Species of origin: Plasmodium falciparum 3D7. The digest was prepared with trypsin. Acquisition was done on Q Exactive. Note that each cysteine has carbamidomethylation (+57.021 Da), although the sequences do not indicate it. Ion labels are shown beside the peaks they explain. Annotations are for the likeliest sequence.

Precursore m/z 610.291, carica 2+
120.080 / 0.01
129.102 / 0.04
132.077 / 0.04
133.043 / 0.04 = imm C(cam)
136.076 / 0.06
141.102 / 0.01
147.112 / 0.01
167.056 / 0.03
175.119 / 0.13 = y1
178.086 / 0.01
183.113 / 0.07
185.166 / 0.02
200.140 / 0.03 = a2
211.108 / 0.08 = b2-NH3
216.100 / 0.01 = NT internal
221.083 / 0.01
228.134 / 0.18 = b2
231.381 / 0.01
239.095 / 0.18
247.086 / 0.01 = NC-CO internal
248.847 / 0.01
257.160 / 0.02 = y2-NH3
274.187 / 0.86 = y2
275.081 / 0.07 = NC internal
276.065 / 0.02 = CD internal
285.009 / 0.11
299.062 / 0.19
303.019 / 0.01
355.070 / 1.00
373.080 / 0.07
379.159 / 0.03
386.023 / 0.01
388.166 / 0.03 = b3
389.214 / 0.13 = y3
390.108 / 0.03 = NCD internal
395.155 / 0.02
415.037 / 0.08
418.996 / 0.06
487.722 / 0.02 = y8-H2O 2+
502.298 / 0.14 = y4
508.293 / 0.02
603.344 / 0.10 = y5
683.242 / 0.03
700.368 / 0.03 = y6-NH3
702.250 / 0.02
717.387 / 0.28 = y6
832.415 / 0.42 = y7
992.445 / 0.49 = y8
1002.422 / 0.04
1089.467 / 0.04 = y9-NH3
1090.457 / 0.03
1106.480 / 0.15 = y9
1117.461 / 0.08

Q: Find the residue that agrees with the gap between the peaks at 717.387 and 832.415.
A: The distance between the peaks is 115.028, which fits the residue mass of aspartate (D), 115.027.

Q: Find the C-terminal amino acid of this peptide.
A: The residue is arginine (R).

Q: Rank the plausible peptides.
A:
1) INCDNTLDVR, high

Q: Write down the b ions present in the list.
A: b2 and b3.

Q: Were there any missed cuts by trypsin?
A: Missed sites: 0.

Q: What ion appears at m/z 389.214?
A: The peak at m/z 389.214 is the ion y3, which here means the last 3 residues (DVR), charge 1+.